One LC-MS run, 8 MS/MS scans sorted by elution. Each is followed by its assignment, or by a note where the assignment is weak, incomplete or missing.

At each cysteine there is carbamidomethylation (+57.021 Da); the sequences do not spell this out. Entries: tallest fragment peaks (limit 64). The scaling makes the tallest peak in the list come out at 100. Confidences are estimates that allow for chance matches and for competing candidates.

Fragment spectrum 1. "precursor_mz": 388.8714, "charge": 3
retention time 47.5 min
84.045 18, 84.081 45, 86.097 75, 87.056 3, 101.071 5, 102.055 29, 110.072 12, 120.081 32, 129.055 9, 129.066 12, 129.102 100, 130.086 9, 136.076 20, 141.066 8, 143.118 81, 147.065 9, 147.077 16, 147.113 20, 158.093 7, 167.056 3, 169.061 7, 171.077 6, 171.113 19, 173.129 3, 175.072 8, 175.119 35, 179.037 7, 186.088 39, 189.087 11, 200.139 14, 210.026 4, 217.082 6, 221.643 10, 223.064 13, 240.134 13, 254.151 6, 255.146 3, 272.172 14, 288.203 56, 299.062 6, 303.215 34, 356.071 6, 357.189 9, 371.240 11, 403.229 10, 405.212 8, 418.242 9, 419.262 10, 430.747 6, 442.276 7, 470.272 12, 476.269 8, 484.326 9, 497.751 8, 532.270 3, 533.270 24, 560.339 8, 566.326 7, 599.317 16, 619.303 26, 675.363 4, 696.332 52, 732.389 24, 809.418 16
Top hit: SSEKISEDLR selected as M+1, high, 99%
What each peak is: Imm-E-18 84.05; Imm-K-17 84.08; Imm-L/I 86.10; Imm-E 102.06; a2 147.08; y1-17 158.09; b2 175.07; y1 175.12; y2 288.20; y3 403.23; y7^2 430.75; y4 532.27; y4+i 533.27; y5 619.30; y6 732.39

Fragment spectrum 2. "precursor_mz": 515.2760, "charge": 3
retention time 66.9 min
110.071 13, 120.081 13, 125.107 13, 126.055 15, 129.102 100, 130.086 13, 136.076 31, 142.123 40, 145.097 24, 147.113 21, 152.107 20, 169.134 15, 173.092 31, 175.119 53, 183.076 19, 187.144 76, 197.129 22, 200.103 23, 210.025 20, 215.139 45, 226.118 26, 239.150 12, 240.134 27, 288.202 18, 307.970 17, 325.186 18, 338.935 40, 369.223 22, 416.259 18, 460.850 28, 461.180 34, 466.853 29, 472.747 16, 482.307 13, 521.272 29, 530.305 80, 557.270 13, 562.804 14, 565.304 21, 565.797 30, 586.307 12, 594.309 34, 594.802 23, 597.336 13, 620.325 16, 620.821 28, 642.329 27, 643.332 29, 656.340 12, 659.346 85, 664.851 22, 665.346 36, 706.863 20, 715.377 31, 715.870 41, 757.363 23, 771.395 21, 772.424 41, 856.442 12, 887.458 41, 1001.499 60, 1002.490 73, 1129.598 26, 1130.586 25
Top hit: LTAQKNDLENQLR selected as M+1, medium, 65% / LTAQKN[+0.9840]DLENQLR, very low, 20%
What each peak is (first sequence): internal TA-28 145.10; internal TA 173.09; y1 175.12; a2 187.14; b2-18 197.13; internal AQ 200.10; b2 215.14; y2 288.20; y3 416.26; y4 530.31; y9^2 565.30; y10-18^2 620.33; y10-17^2 620.82; y5-17 642.33; y5-17+i 643.33; y11-17^2 656.34; y5 659.35; y11^2 664.85; y11^2+i 665.35; y12-17^2 706.86; y12^2 715.38; b7 771.40; y6 772.42; y7 887.46; y8 1001.50; y9 1129.60

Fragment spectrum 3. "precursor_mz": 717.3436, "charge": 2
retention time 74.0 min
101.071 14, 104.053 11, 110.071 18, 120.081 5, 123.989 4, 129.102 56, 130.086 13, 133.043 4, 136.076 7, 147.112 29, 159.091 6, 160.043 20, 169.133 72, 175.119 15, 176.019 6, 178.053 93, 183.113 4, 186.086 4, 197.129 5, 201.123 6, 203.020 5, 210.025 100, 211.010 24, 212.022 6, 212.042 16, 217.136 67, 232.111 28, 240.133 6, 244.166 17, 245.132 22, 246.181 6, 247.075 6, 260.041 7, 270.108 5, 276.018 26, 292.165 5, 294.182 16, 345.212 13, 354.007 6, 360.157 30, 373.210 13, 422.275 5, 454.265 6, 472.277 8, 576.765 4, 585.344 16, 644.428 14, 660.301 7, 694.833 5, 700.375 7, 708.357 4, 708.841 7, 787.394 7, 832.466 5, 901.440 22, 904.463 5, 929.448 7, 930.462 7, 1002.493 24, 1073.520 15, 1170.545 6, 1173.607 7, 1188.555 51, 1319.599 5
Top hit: LMDATNSDYKFK selected as M+1, high, 99%
What each peak is: Imm-M 104.05; Imm-F 120.08; y1-18 129.10; y1-17 130.09; Imm-Y 136.08; y1 147.11; a2 217.14; b2 245.13; y2 294.18; b3 360.16; y3 422.28; y4 585.34; y11^2 660.30; y5 700.38; y6 787.39; y7 901.44; y8 1002.49; y9 1073.52; y10-18 1170.55; y10 1188.56; y11 1319.60

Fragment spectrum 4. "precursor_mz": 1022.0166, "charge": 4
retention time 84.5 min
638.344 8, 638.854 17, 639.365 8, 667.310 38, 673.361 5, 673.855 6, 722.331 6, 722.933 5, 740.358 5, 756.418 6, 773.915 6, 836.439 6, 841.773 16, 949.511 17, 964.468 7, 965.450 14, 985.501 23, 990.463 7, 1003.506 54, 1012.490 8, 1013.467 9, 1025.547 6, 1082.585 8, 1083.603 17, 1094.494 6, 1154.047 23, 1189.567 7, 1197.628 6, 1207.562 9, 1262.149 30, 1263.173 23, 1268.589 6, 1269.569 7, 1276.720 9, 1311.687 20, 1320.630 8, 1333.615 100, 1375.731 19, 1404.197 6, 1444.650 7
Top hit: AATEPKPKPVEKPAPEPEPVATEEVQPAAEEEEEKSSK selected as M+2, low, 60%
What each peak is: b12^2 638.85; y12^2 667.31; y13-18^2 722.33; b24^3 841.77; y8 965.45; b21^2 1082.59; y9 1094.49; b23^2 1197.63; b24^2 1262.15; b12 1276.72; b25^2 1311.69; y12 1333.62; b26^2 1375.73; y13-17 1444.65

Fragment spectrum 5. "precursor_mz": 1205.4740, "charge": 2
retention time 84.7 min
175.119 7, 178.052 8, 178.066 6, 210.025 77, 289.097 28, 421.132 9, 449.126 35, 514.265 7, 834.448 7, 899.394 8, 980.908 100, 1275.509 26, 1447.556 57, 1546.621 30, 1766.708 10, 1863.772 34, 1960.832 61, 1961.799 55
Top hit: CQCPPGYVGDSCESCASGYVR selected as M+1, fairly high, 90%
What each peak is: y1 175.12; b2 289.10; a3 421.13; b3 449.13; internal PPGYV 514.27; y8 899.39; y18^2 980.91; y11 1275.51; y13 1447.56; y14 1546.62; y16 1766.71; y17 1863.77; y18 1960.83

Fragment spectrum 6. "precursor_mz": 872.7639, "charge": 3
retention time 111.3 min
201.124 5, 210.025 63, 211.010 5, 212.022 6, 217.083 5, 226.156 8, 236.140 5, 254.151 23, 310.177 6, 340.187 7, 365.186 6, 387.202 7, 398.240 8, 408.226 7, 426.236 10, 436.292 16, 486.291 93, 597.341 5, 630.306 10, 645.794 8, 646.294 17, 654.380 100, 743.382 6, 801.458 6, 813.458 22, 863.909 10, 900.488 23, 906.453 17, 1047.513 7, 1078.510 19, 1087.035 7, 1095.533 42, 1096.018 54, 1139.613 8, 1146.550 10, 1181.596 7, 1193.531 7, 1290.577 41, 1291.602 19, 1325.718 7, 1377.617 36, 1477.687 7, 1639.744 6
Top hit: GPVATPPIKDYVSPDGDYLHQSMK selected as M+1, high, 99%
What each peak is: a3 226.16; b3-18 236.14; b3 254.15; y3 365.19; a5 398.24; b5-18 408.23; b5 426.24; internal PPIK 436.29; y5 630.31; y11^2 645.79; y11^2+i 646.29; y6 743.38; y7 906.45; y9 1078.51; y19^2 1095.53; b11 1139.61; y10 1193.53; y11 1290.58; b13 1325.72; y12 1377.62; y14 1639.74

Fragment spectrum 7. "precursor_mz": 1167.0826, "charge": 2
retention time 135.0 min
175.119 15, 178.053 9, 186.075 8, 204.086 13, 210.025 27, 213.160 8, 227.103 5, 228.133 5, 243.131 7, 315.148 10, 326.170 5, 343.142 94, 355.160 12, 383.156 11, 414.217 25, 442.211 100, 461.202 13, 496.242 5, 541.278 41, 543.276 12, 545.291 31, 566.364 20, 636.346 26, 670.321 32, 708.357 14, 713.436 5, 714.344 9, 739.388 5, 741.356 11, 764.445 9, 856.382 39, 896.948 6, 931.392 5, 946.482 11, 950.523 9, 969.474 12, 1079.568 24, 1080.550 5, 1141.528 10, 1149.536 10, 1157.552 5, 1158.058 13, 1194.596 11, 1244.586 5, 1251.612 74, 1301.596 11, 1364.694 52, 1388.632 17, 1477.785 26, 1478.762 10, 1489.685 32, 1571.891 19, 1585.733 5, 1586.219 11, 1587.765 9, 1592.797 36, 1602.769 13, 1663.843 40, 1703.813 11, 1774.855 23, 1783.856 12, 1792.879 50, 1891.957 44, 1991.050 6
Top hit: [+26.0157]-MGQVVEADILGDEWKGYQLR, fairly high, 85%
What each peak is: y1 175.12; internal QV 228.13; a3 315.15; b3 343.14; a4 414.22; b4 442.21; b5 541.28; y5 636.35; b6 670.32; y12^2 739.39; b7 741.36; y6 764.45; b8 856.38; y15^2 896.95; y16^2 946.48; y7 950.52; b9 969.47; y8 1079.57; prec-18^2 1158.06; y9 1194.60; y10 1251.61; y11 1364.69; y12 1477.79; y13 1592.80; y14 1663.84; y15-18 1774.86; y15 1792.88; y16 1891.96; y17 1991.05

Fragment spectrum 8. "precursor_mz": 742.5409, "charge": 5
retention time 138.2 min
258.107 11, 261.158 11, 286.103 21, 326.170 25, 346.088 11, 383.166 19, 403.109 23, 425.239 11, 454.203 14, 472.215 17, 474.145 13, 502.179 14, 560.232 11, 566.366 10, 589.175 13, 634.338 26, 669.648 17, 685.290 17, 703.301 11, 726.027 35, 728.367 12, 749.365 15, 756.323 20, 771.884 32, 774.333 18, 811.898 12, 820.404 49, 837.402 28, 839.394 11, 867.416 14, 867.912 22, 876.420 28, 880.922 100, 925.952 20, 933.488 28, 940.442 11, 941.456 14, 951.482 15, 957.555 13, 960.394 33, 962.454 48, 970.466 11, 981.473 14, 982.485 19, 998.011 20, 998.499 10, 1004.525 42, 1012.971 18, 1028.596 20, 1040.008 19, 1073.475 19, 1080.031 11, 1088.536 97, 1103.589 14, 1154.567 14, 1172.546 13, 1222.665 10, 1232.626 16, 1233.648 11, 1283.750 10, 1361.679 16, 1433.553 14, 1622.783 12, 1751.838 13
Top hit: SGAGGAAGSSAADAGDDDVPDLVENFEEVAIADTKEEK selected as M+1, high, 99%
What each peak is: internal AAD 258.11; internal PDL 326.17; internal DDD 346.09; b6-18 383.17; internal GDDD 403.11; internal VPDL 425.24; b7-18 454.20; b7 472.22; y5 634.34; b10-18 685.29; b10 703.30; y19^3 726.03; y6 749.37; b11-18 756.32; b11 774.33; y14^2 811.90; y7 820.40; y15-18^2 867.42; y15-17^2 867.91; y15^2 876.42; y16^2 925.95; y8 933.49; b13 960.39; y17^2 982.49; y9 1004.53; y18^2 1040.01; y19-17^2 1080.03; y19^2 1088.54; y10 1103.59; y11 1232.63; y12 1361.68; b18 1433.55; y14 1622.78; y15 1751.84

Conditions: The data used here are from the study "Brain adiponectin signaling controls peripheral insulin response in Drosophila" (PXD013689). Species: Drosophila melanogaster. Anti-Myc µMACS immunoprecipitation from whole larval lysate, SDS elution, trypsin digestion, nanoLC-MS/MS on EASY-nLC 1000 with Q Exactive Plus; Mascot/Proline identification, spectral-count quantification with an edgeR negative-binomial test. Proteolysis: trypsin.